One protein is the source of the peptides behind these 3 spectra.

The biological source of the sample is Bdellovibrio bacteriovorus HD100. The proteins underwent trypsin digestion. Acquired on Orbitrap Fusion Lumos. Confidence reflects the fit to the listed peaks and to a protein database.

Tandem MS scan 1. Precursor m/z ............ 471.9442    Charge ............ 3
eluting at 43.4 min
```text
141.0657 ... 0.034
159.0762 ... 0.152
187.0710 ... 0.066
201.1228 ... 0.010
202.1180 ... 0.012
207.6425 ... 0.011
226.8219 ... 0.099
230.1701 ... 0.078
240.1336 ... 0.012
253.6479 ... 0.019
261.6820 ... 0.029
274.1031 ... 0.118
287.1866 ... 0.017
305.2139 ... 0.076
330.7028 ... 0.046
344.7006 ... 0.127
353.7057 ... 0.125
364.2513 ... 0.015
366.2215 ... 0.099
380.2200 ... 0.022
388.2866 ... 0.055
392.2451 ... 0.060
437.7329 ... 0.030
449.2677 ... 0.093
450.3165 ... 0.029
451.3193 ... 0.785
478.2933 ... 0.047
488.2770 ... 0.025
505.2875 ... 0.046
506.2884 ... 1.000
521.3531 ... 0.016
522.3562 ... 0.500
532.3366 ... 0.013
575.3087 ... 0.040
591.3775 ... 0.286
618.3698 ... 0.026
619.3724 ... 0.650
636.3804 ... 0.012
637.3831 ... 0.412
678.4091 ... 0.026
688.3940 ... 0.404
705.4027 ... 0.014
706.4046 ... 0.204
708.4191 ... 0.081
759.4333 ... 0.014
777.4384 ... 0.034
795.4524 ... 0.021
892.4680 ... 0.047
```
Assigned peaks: y_1 (451.3193), y_2 (522.3562), y_2^2 (261.6820), y_3 (637.3831), y_4 (708.4191), y_5 (795.4524), b_1 (392.2451), b_2 (449.2677), b_3 (506.2884), b_4 (619.3724), b_5 (706.4046), b_6 (777.4384), b_7 (892.4680), b_3-H2O (488.2770), b_5-H2O (688.3940), b_6-H2O (759.4333), a_1 (364.2513), a_3 (478.2933), a_4 (591.3775), a_5 (678.4091), int. SA-H2O (141.0657), int. SA (159.0762), int. AD (187.0710), int. LS (201.1228), int. SAD (274.1031), cleaved tag (305.2139)
Best match: [+304.2071]-SGGLSADAK[+304.2071]
Chance of being right: 0.99

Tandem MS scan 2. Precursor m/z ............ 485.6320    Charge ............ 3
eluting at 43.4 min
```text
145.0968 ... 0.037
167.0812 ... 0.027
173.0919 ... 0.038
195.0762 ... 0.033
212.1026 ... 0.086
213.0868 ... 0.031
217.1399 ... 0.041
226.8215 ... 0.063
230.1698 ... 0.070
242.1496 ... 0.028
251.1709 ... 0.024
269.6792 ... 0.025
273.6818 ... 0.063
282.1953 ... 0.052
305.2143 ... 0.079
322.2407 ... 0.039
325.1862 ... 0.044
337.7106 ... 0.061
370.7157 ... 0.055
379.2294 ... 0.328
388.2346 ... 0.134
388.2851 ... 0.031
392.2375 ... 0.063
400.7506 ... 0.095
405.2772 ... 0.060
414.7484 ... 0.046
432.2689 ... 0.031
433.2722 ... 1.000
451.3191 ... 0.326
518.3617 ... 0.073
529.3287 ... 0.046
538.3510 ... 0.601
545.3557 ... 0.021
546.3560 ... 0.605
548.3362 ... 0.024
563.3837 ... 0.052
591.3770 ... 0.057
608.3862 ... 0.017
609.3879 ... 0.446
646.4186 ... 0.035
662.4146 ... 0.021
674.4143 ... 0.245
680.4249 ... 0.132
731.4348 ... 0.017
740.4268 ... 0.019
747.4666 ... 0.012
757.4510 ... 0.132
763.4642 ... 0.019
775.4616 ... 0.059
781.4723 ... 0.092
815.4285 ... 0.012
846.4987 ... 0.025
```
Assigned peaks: y_1 (451.3191), y_2 (538.3510), y_2^2 (269.6792), y_3 (609.3879), y_4 (680.4249), y_5 (781.4723), b_1 (433.2722), b_2 (546.3560), b_3 (674.4143), b_4 (775.4616), b_5 (846.4987), y_3-H2O (591.3770), y_4-H2O (662.4146), y_5-H2O (763.4642), b_2-NH3 (529.3287), b_4-H2O (757.4510), a_1 (405.2772), a_2 (518.3617), a_3 (646.4186), a_4 (747.4666), int. TA-CO (145.0968), int. TA (173.0919), int. LQ (242.1496), cleaved tag (305.2143)
Best match: [+304.2071]-QLQTAASK[+304.2071]
Chance of being right: 0.99

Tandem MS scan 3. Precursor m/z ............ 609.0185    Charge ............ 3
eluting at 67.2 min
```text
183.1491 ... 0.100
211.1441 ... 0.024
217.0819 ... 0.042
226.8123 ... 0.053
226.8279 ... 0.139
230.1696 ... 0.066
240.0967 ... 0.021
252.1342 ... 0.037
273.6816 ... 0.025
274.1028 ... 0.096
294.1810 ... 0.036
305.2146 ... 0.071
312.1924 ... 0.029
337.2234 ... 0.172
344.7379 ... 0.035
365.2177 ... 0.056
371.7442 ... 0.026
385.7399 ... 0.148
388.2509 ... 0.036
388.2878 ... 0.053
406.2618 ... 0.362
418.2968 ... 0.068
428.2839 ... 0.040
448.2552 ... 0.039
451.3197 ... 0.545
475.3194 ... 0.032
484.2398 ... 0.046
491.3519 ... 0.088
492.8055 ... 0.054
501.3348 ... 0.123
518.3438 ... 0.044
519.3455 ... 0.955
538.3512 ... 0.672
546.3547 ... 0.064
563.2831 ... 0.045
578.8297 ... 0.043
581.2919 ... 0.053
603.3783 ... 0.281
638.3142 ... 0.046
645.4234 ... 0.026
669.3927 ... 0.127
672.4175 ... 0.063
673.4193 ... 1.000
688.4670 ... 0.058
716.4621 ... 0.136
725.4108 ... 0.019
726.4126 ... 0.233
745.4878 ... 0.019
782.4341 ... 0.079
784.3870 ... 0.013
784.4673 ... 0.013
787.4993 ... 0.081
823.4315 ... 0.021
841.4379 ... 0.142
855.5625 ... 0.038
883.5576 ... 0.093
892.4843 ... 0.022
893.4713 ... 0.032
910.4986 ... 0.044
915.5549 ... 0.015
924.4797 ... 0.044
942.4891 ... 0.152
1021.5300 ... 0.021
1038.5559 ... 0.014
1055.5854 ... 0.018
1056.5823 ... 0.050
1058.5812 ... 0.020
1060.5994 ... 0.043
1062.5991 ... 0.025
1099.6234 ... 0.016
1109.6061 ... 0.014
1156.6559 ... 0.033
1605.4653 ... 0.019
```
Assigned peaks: y_1 (451.3197), y_2 (538.3512), y_3 (669.3927), y_4 (726.4126), y_5 (841.4379), y_6 (942.4891), b_1 (406.2618), b_2 (519.3455), b_4 (673.4193), b_6 (883.5576), b_8 (1099.6234), b_9 (1156.6559), y_5-H2O (823.4315), y_6-H2O (924.4797), b_2-H2O (501.3348), a_2 (491.3519), a_4 (645.4234), a_6 (855.5625), int. IP-CO (183.1491), int. IP (211.1441), int. TD (217.0819), int. PGP (252.1342), int. TDG (274.1028), int. PIT-H2O (294.1810), int. PIT (312.1924), int. IPGP (365.2177), int. PITDG (484.2398), int. PGPITD (581.2919), cleaved tag (305.2146)
Best match: [+304.2071]-TIPGPITDGMSK[+304.2071]
Chance of being right: 0.99

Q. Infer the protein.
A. YkuD domain-containing protein (Bd1176, Q6MNR2).

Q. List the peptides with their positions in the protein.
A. QLQTAASK (129-136), TIPGPITDGMSK (221-232), SGGLSADAK (380-388).

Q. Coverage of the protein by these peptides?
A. The coverage comes to 29 of 520 residues, or 6%.